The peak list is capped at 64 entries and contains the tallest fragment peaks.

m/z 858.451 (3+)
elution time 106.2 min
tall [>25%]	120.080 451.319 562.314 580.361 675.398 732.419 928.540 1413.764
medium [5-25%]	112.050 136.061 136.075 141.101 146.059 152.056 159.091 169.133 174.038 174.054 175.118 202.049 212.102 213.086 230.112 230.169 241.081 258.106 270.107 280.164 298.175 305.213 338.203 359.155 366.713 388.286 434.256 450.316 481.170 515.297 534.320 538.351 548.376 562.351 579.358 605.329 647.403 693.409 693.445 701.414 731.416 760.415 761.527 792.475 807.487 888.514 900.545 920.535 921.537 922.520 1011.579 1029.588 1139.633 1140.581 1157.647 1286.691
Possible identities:
#1 (tmtpro)-EQLGPVTQEFW(diox)DNLEK(tmtpro) - 0.90
Modified residues: a TMTpro tag on the N-terminus, dioxidation on W11 and a TMTpro tag on K16
Share of listed intensity explained: 65%
Backbone bonds with an ion: 14 of 15
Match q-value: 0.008
Fragment assignments: b4 (732.419), y1 (451.319), y2 (580.361), b3 (675.398), b6 (928.540), b2 (562.314), Imm-F (120.080), b1 (434.256), intact tag (305.213), a6 (900.545), y3 (693.445), b7 (1029.588), Imm-W (159.091), a3 (647.403), int(TQ) (230.112), y2-H2O (562.351), b8 (1157.647), b9 (1286.691), y4 (807.487), y5 (922.520), int(QE) (258.106), int(TQE) (359.155), int(PVT-H2O) (280.164), int(PVT) (298.175), y6 (1140.581), b8-H2O (1139.633), b7-H2O (1011.579), a2 (534.320), int(FW(diox)D) (481.170), int(TQ-H2O) (212.102)

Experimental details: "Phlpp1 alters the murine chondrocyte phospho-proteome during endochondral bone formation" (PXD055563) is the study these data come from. Origin (species): Mus musculus. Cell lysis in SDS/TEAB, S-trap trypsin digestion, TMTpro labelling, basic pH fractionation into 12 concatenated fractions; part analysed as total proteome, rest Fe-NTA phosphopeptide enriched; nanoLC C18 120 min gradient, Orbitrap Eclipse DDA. Protein digestion was performed with trypsin.